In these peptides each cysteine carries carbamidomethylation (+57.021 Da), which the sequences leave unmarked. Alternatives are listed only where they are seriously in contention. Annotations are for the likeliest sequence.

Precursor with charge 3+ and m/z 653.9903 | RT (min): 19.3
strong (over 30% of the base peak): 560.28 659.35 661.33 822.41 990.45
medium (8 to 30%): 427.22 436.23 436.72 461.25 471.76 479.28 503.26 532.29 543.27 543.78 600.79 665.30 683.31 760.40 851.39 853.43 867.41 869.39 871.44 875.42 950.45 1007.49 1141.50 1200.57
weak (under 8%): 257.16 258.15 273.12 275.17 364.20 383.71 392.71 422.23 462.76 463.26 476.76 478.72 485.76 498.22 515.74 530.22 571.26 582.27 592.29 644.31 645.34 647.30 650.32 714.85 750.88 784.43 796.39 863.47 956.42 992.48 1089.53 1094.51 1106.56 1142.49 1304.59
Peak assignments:
275.17 y2
461.25 y3
532.29 y4
661.33 y5
760.40 y6
875.42 y7
990.45 y8
1089.53 y9
479.28 b4
364.20 b6^2+
392.71 b7^2+
871.44 b8
436.23 b8^2+
485.76 b9^2+
543.27 b10^2+
1200.57 b11
600.79 b11^2+
650.32 b12^2+
714.85 b13^2+
257.16 y2-H2O
258.15 y2-NH3
644.31 y5-NH3
383.71 b7-H2O^2+
853.43 b8-H2O
427.22 b8-H2O^2+
476.76 b9-H2O^2+
Candidate sequences:
- KVNHFTGSVDDVEAWQK | 99%
Molecular formula: C87H130N24O28; Mass error: +0.2 ppm; Share of listed intensity explained: 41%; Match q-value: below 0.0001; Species: Myxococcus xanthus; Neutral mass: 1958.949 Da; Residues the ladder does not order: K1-H4, F5-T6, Q16-K17
Probably co-isolated: NAHSATTWSGQYVGGAEAR, charge 3, m/z 654.97; its peaks: y5 503.26, y6 560.28, y7 659.35, y8 822.41, b9 956.42, b11 1141.50

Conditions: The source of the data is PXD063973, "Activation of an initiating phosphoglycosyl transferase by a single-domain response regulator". The sample analysed here came from Myxococcus xanthus DK 1622. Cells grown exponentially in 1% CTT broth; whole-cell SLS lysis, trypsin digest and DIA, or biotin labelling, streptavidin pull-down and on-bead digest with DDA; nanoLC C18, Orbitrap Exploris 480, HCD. Recorded for this sample: strain: DK1622 background; material: cells. Proteins were proteolysed with trypsin. Note that the data were acquired on Orbitrap Exploris 480 with HCD fragmentation.